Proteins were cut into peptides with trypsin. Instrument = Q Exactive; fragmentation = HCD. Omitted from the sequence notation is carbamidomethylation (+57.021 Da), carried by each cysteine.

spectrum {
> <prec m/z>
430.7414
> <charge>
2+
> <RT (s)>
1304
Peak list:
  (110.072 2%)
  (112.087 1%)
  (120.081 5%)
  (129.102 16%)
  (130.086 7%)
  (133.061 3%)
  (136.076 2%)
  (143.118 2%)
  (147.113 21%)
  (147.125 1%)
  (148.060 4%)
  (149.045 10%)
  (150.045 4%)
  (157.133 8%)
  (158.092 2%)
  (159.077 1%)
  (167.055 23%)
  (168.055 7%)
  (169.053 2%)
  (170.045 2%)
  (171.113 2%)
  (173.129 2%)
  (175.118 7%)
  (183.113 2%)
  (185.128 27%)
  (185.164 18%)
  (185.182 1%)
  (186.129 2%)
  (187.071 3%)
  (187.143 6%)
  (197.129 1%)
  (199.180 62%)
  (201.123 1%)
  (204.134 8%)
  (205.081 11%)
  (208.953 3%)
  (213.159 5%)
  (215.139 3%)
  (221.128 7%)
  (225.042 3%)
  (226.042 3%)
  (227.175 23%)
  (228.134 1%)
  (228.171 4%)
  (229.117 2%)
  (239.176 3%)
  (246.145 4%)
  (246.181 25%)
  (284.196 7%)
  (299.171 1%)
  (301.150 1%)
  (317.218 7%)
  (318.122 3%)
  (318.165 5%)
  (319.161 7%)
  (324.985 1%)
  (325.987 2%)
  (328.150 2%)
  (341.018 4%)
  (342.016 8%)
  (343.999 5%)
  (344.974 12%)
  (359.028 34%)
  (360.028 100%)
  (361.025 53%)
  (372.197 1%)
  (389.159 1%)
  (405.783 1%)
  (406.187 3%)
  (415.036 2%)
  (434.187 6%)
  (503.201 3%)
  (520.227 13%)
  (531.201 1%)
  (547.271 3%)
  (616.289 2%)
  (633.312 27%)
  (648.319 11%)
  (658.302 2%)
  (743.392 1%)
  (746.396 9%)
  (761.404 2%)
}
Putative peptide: VLTLDDGK (probable, 90%)
Calculated monoisotopic mass: 859.4651 Da
Precursor error: +3.7 ppm
Backbone bonds with an ion: 7 of 7
Stretches of unproven order: none
Explained peaks:
- 129.102: y1-H2O
- 130.086: y1-NH3
- 147.113: y1
- 185.164: a2
- 204.134: y2
- 213.159: b2
- 301.150: y3-H2O
- 319.161: y3
- 372.197: y7-H2O++
- 434.187: y4
- 547.271: y5
- 648.319: y6
- 743.392: y7-H2O
- 761.404: y7